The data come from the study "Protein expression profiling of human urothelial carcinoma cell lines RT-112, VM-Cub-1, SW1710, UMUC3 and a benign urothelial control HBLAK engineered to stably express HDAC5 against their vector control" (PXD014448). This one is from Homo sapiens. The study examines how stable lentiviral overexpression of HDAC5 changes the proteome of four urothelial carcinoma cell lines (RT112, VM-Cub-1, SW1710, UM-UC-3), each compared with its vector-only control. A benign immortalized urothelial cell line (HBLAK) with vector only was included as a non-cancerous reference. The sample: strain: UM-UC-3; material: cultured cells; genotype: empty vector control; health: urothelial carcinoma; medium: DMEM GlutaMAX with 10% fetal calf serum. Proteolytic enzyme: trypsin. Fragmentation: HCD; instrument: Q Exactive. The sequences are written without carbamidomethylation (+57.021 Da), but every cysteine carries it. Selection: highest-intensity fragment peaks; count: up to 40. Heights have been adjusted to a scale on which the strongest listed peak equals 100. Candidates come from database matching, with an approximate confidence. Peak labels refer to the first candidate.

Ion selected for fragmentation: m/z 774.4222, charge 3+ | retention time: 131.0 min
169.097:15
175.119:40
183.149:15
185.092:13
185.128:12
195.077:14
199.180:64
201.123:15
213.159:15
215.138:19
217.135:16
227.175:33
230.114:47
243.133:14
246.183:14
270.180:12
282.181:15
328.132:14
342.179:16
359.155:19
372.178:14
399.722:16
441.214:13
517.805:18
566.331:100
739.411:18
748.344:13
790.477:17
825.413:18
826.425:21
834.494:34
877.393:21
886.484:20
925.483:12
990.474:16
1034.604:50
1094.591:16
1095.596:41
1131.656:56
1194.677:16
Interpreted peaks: 246.183 -> y2 | 282.181 -> y5 2+ | 790.477 -> y8 | 1034.604 -> y10 | 517.805 -> y10 2+ | 1131.656 -> y11 | 566.331 -> y11 2+ | 230.114 -> b2 | 359.155 -> b3 | 748.344 -> b6 | 877.393 -> b7 | 990.474 -> b8 | 185.092 -> internal SP | 199.180 -> internal LL-CO | 201.123 -> internal LS | 213.159 -> internal LV | 215.138 -> internal IE-CO | 227.175 -> internal LL | 243.133 -> internal IE | 270.180 -> internal GLV | 342.179 -> internal PPF | 372.178 -> internal IEE
Matches:
  TQEFIEELLSPPFGGLVAFVK, 99%
Calculated mass: 2320.2355 Da
Share of listed intensity explained: 63%
Bond coverage: 10 of 20
Source protein: Vacuolar protein sorting-associated protein 52 homolog (VPS52, Q8N1B4)
Protein positions: 597-617
Observed mass: 2320.245 Da
Order taken from the database: T1-Q2, F4-E6, L9-S10, P12-F13, G14-L16, V17-F19, V20-K21